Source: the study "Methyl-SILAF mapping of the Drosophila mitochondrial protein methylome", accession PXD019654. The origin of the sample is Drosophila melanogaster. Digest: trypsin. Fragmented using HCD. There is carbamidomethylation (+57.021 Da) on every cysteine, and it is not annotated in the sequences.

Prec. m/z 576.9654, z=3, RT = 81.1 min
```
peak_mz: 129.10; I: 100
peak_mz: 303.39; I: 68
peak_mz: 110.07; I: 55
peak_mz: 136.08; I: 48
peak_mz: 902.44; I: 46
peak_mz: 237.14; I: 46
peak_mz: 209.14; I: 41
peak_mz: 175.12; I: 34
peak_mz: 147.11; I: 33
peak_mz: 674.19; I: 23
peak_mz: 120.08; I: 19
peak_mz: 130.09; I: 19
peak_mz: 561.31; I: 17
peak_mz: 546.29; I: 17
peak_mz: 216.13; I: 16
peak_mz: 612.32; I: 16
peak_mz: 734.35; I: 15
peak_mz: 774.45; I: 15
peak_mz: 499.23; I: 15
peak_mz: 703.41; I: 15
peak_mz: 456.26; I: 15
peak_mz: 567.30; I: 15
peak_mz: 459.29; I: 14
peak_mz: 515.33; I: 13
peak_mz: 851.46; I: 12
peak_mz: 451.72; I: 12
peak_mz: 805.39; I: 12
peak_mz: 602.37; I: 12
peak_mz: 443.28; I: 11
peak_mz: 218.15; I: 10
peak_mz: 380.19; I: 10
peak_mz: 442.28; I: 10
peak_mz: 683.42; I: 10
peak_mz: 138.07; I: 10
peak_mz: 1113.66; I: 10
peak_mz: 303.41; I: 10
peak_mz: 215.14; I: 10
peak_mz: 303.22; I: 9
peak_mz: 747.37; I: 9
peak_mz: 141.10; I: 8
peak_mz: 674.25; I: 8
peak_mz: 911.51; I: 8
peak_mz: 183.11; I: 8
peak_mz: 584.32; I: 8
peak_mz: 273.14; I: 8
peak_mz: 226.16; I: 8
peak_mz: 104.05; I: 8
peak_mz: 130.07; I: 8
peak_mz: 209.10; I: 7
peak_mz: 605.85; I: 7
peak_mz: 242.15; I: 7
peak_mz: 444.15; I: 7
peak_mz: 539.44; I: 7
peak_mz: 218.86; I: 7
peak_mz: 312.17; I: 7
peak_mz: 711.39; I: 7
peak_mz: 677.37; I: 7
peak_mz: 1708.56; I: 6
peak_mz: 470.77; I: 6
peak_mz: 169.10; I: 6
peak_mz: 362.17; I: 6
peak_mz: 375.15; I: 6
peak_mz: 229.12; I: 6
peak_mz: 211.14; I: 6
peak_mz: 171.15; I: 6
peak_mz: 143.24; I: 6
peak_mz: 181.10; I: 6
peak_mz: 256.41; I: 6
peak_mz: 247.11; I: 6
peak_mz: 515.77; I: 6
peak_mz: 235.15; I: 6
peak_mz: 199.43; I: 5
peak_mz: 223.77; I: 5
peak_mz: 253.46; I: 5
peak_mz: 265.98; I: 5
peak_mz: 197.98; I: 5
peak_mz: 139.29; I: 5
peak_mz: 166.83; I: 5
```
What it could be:
  HVFDISKPACDGLAAK	near certain, 99%
Modifications: only the fixed ones | Formula: C76H121N21O23S | Precursor mass error: +4.6 ppm | Explained intensity: 44% | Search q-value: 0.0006 | Measured neutral mass: 1727.874 Da | Stretches of unproven order: H1-V2, F3-D4, C10-D11, G12-A14
Marked peaks:
110.07  imm. H
120.08  imm. F
129.10  y1-18
130.09  y1-17
147.11  y1
209.14  a2
218.15  y2
237.14  b2
242.15  int GLA
362.17  int VFD
444.15  int PACD
451.72  y9^2
459.29  y5
499.23  b4
515.77  y10^2
584.32  a5
612.32  b5
734.35  y7
747.37  b14-18^2
805.39  y8
902.44  y9